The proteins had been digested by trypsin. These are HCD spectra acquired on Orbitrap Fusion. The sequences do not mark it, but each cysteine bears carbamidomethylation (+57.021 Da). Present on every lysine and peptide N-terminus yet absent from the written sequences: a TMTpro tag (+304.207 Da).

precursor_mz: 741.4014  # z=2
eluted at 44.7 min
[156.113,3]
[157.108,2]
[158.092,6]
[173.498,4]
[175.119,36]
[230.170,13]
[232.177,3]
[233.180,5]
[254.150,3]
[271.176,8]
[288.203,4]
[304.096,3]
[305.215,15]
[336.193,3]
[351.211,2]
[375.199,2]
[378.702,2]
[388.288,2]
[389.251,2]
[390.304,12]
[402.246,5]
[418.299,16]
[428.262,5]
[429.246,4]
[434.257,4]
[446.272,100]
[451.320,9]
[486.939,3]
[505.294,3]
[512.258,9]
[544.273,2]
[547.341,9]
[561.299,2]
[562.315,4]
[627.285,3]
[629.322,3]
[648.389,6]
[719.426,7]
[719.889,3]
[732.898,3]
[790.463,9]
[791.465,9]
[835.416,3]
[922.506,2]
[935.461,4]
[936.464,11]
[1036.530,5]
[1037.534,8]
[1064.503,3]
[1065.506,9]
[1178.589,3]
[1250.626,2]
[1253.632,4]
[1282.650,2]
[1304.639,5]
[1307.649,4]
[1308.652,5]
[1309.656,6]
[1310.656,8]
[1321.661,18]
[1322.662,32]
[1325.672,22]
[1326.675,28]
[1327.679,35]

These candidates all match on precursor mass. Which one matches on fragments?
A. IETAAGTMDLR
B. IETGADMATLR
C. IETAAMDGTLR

Result: C, IETAAMDGTLR. Matched b and y ion counts: 9 for A, 8 for B and 13 for C.

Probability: 99%
Fragment assignments: 175.119 -> y1, 288.203 -> y2, 389.251 -> y3, 446.272 -> y4, 561.299 -> y5, 935.461 -> y9, 1064.503 -> y10, 418.299 -> b1, 547.341 -> b2, 648.389 -> b3, 719.426 -> b4, 790.463 -> b5, 1036.530 -> b7, 157.108 -> y1-18, 158.092 -> y1-17, 271.176 -> y2-17, 428.262 -> y4-18, 429.246 -> y4-17, 544.273 -> y5-17, 390.304 -> a1, 304.096 -> int(MDG), 305.215 -> whole tag